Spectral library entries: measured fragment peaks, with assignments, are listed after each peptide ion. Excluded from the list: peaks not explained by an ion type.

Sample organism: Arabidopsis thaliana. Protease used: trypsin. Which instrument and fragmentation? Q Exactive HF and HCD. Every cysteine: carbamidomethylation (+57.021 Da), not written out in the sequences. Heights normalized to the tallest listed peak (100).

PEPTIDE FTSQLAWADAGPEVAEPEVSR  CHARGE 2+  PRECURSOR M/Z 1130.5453
- [175.119,29] [y1]
- [262.150,18] [y2]
- [587.312,100] [y5]
- [648.334,16] [b6]
- [787.400,19] [y7]
- [1112.546,20] [y10]
- [1169.582,57] [y11]
- [1240.615,62] [y12]
- [1426.671,90] [y14]
- [1612.744,56] [y15]
- [1683.769,21] [y16]
Posterior probability: 99%

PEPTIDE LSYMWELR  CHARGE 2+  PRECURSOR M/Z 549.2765
- [102.055,2] [imm(E)]
- [136.076,100] [imm(Y)]
- [159.092,13] [imm(W)]
- [173.128,33] [a2]
- [175.119,18] [y1]
- [183.114,3] [b2-H2O]
- [201.123,24] [b2]
- [223.108,4] [int SY-CO]
- [251.103,7] [int SY]
- [267.117,21] [int YM-CO]
- [288.202,21] [y2]
- [295.112,2] [int YM]
- [346.174,21] [b3-H2O]
- [364.188,8] [b3]
- [417.245,13] [y3]
- [603.325,67] [y4]
- [734.364,53] [y5]
- [897.427,53] [y6]
- [966.443,3] [y7-H2O]
- [984.461,45] [y7]
Posterior probability: 99%

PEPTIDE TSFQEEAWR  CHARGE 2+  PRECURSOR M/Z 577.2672
- [101.071,4] [imm(Q)]
- [102.055,5] [imm(E)]
- [120.081,100] [imm(F)]
- [161.092,25] [a2]
- [171.076,4] [b2-H2O]
- [173.092,8] [int EA-CO]
- [175.119,17] [y1]
- [189.087,18] [b2]
- [201.087,7] [int EA]
- [207.113,13] [int SF-CO]
- [235.107,5] [int SF]
- [276.133,19] [int FQ]
- [318.145,18] [b3-H2O]
- [344.170,2] [y2-NH3]
- [361.197,10] [y2]
- [400.687,10] [y6-H2O^2+]
- [405.179,2] [int FQE]
- [409.693,4] [y6^2+]
- [432.236,21] [y3]
- [474.713,7] [y7-NH3^2+]
- [483.228,7] [y7^2+]
- [561.279,27] [y4]
- [672.305,4] [y5-H2O]
- [690.320,71] [y5]
- [800.368,6] [y6-H2O]
- [801.354,21] [y6-NH3]
- [818.379,52] [y6]
- [965.449,38] [y7]
- [1034.463,2] [y8-H2O]
- [1052.480,8] [y8]
Posterior probability: 99%

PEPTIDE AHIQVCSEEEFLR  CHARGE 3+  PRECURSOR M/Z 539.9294
- [102.055,19] [imm(E)]
- [110.072,22] [imm(H)]
- [120.081,16] [imm(F)]
- [133.043,35] [imm(C(cam))]
- [175.119,31] [y1]
- [189.087,4] [int SE-CO]
- [199.072,4] [int SE-H2O]
- [200.139,100] [int QV-CO]
- [209.103,24] [b2]
- [217.082,10] [int SE]
- [223.155,4] [int HI-CO]
- [228.134,29] [int QV]
- [242.149,3] [int IQ]
- [251.150,4] [int HI]
- [261.161,11] [int FL]
- [271.174,3] [y2-NH3]
- [275.160,4] [b5^2+]
- [288.202,18] [y2]
- [322.187,22] [b3]
- [435.271,27] [y3]
- [450.246,51] [b4]
- [546.301,4] [y4-H2O]
- [549.315,43] [b5]
- [564.314,39] [y4]
- [675.346,10] [y5-H2O]
- [693.356,53] [y5]
- [709.343,13] [b6]
- [778.366,5] [b7-H2O]
- [804.390,8] [y6-H2O]
- [822.399,20] [y6]
- [891.422,4] [y7-H2O]
- [909.435,35] [y7]
Posterior probability: 99%